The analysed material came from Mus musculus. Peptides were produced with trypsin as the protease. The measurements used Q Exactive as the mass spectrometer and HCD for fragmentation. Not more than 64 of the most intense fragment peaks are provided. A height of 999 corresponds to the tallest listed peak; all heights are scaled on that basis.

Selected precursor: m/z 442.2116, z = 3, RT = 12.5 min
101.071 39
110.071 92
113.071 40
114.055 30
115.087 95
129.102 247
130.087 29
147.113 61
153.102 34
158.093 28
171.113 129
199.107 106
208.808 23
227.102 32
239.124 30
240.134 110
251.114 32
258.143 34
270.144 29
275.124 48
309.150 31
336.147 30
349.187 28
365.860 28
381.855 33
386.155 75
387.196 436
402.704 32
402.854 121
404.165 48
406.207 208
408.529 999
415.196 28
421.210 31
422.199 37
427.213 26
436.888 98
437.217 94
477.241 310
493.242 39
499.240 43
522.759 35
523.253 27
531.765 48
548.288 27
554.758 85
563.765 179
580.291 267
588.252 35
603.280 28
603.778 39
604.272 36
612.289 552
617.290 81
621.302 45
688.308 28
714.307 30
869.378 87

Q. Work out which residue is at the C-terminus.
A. Lysine, K.

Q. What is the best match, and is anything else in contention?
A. TPEKTM[Oxidation]QAM[Oxidation]QK (very high, 99%)

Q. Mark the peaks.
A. 101.071 immonium Q | 129.102 y1-H2O | 130.087 y1-NH3 | 147.113 y1 | 171.113 a2 | 199.107 b2 | 258.143 y2-NH3 | 270.144 b5-H2O 2+ | 408.529 y10 3+ | 422.199 y3 | 493.242 y4 | 499.240 y8 2+ | 531.765 y9-CH4SO 2+ | 554.758 y9-H2O 2+ | 563.765 y9 2+ | 580.291 y10-CH4SO 2+ | 603.280 y10-H2O 2+ | 603.778 y10-NH3 2+ | 604.272 y5-NH3 | 612.289 y10 2+ | 621.302 y5 | 869.378 y7